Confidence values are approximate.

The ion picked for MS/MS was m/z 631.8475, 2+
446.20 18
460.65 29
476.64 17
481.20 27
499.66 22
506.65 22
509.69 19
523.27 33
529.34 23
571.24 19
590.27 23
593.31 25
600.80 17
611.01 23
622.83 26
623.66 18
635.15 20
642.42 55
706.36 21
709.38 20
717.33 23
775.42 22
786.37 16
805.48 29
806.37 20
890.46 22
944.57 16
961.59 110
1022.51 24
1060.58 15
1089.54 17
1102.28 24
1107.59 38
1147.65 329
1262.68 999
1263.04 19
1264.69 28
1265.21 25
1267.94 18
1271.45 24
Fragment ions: y5+ (529.34); y6+ +L (642.42); y7+ +Y (805.48); y8+ +R (961.59); y10+ +AD (1147.65); y8-NH3+ (944.57); b6-NH3+ (717.33); parent-H2O++ (622.83); parent+ (1262.68)
Peptide matches:
* DADRYLALIGR (99%)
Modified residues: none
Chemical formula: C55H91N17O17
Mass error: +2.0 ppm
Matched intensity: 70%
Bond coverage: 5 of 10
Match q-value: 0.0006
Observed mass: 1261.680 Da

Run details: Protease for the digest: trypsin. The mass spectrometer used for acquisition was timsTOF Pro.